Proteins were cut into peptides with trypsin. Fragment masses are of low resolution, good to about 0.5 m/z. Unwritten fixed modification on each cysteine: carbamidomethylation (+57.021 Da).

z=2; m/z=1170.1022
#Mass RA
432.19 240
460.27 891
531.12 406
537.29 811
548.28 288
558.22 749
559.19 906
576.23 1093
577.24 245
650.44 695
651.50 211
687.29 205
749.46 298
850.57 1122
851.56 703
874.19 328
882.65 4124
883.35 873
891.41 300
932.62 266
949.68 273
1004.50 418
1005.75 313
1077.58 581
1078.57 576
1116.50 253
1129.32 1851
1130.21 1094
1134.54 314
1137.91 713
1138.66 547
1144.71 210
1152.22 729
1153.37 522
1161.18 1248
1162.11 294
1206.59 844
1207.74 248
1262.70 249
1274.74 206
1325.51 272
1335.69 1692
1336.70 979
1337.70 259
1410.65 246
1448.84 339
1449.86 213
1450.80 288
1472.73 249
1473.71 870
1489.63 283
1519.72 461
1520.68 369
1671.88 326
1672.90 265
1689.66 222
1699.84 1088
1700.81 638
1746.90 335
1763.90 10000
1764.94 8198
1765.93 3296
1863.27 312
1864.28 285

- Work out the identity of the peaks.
  537.29 [y5]; 650.44 [y6 +I]; 749.46 [y7 +V]; 850.57 [y8 +T]; 949.68 [y9 +V]; 1206.59 [y11 +EQ]; 1335.69 [y12 +E]; 1448.84 [y13 +I]; 1519.72 [y14 +A]; 1763.90 [y16 +PM(ox)]; 882.65 [y16²⁺]; 576.23 [b5]; 891.41 [b8 +PM(ox)A]; 1004.50 [b9 +I]; 1489.63 [b13]; 1689.66 [b15 +TV]; 1746.90 [y16-NH3]; 460.27 [b4-NH3]; 558.22 [b5-H2O]; 559.19 [b5-NH3]; 1116.50 [b10-NH3]; 1472.73 [b13-NH3]; 1671.88 [b15-H2O]; 548.28 [a5]; 1161.18 [p-H2O²⁺]; 577.24 [b5 13C]; 651.50 [y6 13C]; 851.56 [y8 13C]; 1207.74 [y11 13C]; 1336.70 [y12 13C]; 1449.86 [y13 13C]; 1520.68 [y14 13C]; 1764.94 [y16 13C]

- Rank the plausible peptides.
  QGQYVPM(ox)AIEEQVTVIYAGVK (0.99)

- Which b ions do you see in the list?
  b5, b8, b9, b13 and b15.

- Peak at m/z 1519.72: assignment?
  m/z 1519.72 is labelled y14, which refers to the last 14 residues (AIEEQVTVIYAGVK), charge 1+.

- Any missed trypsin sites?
  No missed sites.